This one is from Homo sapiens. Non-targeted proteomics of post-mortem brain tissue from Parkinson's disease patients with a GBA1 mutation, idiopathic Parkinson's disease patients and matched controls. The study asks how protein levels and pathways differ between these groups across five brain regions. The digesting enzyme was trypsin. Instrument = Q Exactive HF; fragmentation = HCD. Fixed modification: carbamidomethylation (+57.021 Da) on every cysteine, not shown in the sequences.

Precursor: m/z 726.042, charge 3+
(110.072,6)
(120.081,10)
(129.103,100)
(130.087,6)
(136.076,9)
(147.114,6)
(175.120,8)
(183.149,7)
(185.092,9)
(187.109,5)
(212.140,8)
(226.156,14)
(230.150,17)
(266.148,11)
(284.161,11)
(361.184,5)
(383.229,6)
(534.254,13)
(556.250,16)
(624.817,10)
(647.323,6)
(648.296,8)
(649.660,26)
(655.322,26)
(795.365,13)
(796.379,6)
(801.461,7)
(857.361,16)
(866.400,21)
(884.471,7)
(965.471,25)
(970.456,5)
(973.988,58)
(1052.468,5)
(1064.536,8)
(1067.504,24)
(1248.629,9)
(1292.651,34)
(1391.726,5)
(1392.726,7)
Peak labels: 175.12 = y(1), 857.36 = y(6), 970.46 = y(7), 1067.50 = y(8), 534.25 = y(8)^2, 1292.65 = y(10), 1391.73 = y(11), 973.99 = y(16)^2, 649.66 = y(16)^3, 230.15 = b(2), 884.47 = b(8), 965.47 = y(16)-NH3^2, 212.14 = b(2)-H2O, 185.09 = int. PS, 226.16 = int. KP, 556.25 = int. PSSHF, 655.32 = int. PSSHFV, 110.07 = H immonium, 120.08 = F immonium, 136.08 = Y immonium, 1392.73 = y(11)+i
Peptide call: TKPSSHFVPKPIEVCMYR (probable)
Formula: C98H154N26O26S2; Backbone bonds with an ion: 7 of 17; From protein: Fibroblast growth factor 12 (FGF12, P61328); Location: 192-209; Protein's organism: Homo sapiens; Stretches of unproven order: T1-K2, P3-F7, P9-K10, E13-Y17